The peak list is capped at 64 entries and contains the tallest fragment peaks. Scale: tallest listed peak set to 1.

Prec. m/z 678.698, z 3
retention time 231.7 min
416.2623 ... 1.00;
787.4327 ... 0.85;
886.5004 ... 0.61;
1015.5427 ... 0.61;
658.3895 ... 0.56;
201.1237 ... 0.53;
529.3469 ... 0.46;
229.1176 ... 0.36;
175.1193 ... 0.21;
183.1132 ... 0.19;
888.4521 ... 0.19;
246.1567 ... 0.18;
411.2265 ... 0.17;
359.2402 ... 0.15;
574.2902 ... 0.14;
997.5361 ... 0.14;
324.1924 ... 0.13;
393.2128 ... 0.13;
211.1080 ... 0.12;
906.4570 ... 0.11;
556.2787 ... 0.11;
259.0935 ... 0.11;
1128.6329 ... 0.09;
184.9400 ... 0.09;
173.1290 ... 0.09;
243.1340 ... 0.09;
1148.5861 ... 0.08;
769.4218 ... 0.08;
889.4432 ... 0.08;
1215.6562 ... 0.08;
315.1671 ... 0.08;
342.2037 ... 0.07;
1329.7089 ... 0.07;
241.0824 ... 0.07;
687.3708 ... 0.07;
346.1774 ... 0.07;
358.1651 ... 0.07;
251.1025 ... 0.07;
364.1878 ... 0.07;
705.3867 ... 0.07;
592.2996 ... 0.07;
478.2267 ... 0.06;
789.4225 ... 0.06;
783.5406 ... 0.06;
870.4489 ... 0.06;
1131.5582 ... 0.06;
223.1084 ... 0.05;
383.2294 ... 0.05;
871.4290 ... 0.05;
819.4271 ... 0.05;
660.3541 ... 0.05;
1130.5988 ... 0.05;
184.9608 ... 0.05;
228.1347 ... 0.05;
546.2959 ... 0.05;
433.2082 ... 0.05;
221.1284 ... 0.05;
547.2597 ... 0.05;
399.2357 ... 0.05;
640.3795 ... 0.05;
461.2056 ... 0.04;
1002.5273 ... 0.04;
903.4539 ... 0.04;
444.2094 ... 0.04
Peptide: EVLSYLNSLEVEELGLAR, confident, 99%
PTMs: none
Bonds covered: 15 of 17
Protein's organism: Homo sapiens
Measured neutral mass: 2033.072 Da
Peak assignments: 175.1193 (y1+), 246.1567 (y2+), 359.2402 (y3+), 416.2623 (y4+), 529.3469 (y5+), 658.3895 (y6+), 787.4327 (y7+), 886.5004 (y8+), 1015.5427 (y9+), 1128.6329 (y10+), 1215.6562 (y11+), 1329.7089 (y12+), 229.1176 (b2+), 342.2037 (b3+), 592.2996 (b5+), 705.3867 (b6+), 819.4271 (b7+), 906.4570 (b8+), 1148.5861 (b10+), 399.2357 (y4-NH3+), 640.3795 (y6-H2O+), 769.4218 (y7-H2O+), 997.5361 (y9-H2O+), 211.1080 (b2-H2O+), 324.1924 (b3-H2O+), 411.2265 (b4-H2O+), 574.2902 (b5-H2O+), 687.3708 (b6-H2O+), 888.4521 (b8-H2O+), 1131.5582 (b10-NH3+), 201.1237 (a2+), 223.1084 (int SY-CO), 228.1347 (int LN), 241.0824 (int EE-H2O), 243.1340 (int LE), 251.1025 (int SY), 259.0935 (int EE), 315.1671 (int LNS), 346.1774 (int LSY-H2O), 364.1878 (int LSY), 444.2094 (int NSLE)

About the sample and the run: Organism of origin: Homo sapiens. Experimental condition: material: high-grade serous ovarian tumour tissue; clinical group: high-grade serous ovarian cancer. Proteins were cut into peptides with trypsin. The spectra were recorded with HCD fragmentation.